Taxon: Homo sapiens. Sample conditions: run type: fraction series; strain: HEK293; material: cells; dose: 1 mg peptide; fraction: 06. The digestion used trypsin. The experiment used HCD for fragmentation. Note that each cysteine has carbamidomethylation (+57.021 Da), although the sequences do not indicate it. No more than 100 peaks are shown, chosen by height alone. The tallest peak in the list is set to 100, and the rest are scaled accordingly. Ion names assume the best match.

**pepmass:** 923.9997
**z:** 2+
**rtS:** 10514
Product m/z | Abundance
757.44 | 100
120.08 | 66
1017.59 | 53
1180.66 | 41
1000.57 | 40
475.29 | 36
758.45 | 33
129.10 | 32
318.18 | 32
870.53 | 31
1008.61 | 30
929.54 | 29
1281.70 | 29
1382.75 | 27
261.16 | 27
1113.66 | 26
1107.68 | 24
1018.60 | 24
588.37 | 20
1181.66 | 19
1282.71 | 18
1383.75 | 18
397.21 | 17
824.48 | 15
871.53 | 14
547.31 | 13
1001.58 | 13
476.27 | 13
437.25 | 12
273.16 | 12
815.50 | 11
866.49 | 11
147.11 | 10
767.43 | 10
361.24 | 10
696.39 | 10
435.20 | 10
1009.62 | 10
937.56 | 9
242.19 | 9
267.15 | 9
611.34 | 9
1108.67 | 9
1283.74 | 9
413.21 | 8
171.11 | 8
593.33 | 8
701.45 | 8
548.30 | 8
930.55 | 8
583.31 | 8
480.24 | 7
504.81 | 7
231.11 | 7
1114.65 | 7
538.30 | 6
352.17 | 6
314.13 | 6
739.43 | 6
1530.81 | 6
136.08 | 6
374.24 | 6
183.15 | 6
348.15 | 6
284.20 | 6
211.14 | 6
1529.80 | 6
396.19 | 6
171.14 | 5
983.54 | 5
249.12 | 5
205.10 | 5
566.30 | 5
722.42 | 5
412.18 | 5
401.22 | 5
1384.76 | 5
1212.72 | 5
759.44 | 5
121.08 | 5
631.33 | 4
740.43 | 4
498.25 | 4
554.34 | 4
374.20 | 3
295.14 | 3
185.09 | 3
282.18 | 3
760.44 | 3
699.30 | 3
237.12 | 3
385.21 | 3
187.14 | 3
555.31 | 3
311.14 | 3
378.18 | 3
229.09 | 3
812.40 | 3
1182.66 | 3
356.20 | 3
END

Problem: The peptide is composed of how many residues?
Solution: 16 residues long.

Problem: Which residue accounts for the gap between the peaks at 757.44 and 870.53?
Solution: It works out to 113.09, which fits leucine or isoleucine (L/I) (residue mass 113.08).

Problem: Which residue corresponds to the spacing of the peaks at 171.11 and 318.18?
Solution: Between the peaks lies a gap of 147.07, matching phenylalanine (F), for which the residue mass is 147.07.

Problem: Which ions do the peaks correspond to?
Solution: y1+ = 147.11; y3+ = 361.24; y4+ = 476.27; y5+ = 547.31; y7+ = 757.44; y8+ = 870.53; y9+ = 1017.59; y10+ = 1180.66; y11+ = 1281.70; y12+ = 1382.75; b2+ = 171.11; b3+ = 318.18; b5+ = 566.30; y1-H2O+ = 129.10; y2-H2O+ = 242.19; y7-H2O+ = 739.43; y9-NH3+ = 1000.57; b7-H2O+ = 812.40; a5+ = 538.30; internal-LP-CO = 183.15; internal-GF = 205.10; internal-LP = 211.14; internal-FT-H2O = 231.11; internal-FT = 249.12; internal-FF-CO = 267.15; internal-PLA = 282.18; internal-FF = 295.14; internal-YF = 311.14; internal-GFF = 352.17; internal-FFT-H2O = 378.18; internal-FFT = 396.19; internal-PLAN[+0.9840] = 397.21; internal-TYF = 412.18; internal-PLAN[+0.9840]T = 498.25; internal-PLAN[+0.9840]TL = 611.34; imm F = 120.08; imm Y = 136.08; imm F 13C = 121.08; y7-H2O+ 13C = 740.43; y7+ 13C = 758.45; y7+ 13C2 = 759.44; y7+ 13C3 = 760.44; y8+ 13C = 871.53; y9-NH3+ 13C = 1001.58; y9+ 13C = 1018.60; y10+ 13C = 1181.66; y10+ 13C2 = 1182.66; y11+ 13C = 1282.71; y12+ 13C = 1383.75; y12+ 13C2 = 1384.76

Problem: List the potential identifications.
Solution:
1) LGFFTTYFLPLAN[+0.9840]TLK: 99%

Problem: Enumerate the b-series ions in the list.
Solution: b2, b3 and b5.